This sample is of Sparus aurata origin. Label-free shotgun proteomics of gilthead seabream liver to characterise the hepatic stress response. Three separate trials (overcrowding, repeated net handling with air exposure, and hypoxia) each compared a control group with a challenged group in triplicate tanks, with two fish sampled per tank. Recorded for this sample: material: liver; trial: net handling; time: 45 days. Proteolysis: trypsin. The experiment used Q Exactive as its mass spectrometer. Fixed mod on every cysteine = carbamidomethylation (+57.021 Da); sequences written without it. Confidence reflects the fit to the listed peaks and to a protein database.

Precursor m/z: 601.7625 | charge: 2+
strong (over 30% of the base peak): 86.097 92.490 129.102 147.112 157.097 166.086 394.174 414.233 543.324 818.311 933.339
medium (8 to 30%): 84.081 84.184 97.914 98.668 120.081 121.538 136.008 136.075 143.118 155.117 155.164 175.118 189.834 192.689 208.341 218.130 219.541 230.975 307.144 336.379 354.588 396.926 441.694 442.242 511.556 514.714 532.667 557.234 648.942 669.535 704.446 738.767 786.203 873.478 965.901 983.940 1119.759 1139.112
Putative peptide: VGLDTCYSCK (confidence 0.99)
PTMs: only the fixed ones | Molecular formula: C49H79N13O18S2 | Calculated mass: 1201.5107 Da | Precursor error: -0.2 ppm | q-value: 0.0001 | Neutral mass: 1201.510 Da | Residues the ladder does not order: V1-G2, T5-C6
Peak annotations:
ion	m/z
imm. K-17	84.081
imm. L/I	86.097
a2	129.102
imm. Y	136.075
y1	147.112
b2	157.097
y2	307.144
y3	394.174
y8-18^2+	514.714
y4	557.234
y6	818.311
y7	933.339